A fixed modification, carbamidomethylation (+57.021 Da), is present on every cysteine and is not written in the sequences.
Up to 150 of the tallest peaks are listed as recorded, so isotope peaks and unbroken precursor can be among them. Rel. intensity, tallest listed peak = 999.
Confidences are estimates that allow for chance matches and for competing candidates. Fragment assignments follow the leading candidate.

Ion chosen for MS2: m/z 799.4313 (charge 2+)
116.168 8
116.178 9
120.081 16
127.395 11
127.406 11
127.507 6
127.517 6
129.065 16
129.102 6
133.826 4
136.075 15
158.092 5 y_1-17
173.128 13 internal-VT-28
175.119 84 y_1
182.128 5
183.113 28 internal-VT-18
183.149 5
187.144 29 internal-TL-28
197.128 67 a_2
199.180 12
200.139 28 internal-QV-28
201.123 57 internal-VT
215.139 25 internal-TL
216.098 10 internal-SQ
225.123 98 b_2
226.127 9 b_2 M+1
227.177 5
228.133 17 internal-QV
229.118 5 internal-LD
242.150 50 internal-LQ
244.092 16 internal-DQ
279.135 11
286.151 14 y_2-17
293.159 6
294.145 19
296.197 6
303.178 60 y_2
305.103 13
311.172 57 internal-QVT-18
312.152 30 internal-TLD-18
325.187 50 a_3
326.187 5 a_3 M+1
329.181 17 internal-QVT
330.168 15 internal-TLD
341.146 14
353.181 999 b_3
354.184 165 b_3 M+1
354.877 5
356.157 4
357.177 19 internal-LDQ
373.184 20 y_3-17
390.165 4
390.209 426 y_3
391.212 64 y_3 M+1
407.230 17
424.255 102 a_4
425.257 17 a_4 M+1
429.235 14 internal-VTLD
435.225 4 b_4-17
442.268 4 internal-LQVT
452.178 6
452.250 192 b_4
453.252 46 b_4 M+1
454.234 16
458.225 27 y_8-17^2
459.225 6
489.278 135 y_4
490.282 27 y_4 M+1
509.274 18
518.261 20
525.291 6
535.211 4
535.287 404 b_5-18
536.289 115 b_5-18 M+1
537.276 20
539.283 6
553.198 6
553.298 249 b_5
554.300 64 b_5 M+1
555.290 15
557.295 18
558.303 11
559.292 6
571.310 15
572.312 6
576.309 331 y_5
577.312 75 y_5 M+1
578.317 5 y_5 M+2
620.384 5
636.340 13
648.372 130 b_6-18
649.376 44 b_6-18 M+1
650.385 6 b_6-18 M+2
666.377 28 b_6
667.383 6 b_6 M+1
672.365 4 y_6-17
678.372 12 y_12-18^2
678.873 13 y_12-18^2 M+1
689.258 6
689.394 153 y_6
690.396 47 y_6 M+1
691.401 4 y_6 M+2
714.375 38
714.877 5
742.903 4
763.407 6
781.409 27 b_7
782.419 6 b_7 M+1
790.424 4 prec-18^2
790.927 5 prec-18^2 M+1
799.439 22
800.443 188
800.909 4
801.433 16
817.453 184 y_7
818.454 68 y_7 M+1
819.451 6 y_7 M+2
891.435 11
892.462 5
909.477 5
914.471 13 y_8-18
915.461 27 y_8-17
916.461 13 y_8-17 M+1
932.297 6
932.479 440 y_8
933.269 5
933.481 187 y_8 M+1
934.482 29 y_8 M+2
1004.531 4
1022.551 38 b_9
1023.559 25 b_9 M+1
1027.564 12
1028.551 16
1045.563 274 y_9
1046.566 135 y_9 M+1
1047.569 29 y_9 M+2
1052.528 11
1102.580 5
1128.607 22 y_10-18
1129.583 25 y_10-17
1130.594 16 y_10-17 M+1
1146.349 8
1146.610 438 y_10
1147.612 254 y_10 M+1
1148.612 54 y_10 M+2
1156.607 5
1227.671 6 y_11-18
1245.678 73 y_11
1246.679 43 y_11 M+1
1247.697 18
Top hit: (-17.03)-QLQVTLDQLSVSQR
Match confidence: very high
Alternative assignments: none close
Modified residues: cyclisation to pyroglutamate on the N-terminus
Calculated monoisotopic mass: 1596.8471 Da
Cleavages seen: 12 of 13
Measured neutral mass: 1596.848 Da
Order not shown by the fragments: Q1-L2

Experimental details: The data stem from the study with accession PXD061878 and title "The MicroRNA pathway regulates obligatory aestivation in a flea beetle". Origin (species): Psylliodes chrysocephalus. Sample conditions: material: whole body, adult females (pool of 4). Proteolysis: trypsin. Note that the data were acquired on Q Exactive with HCD fragmentation.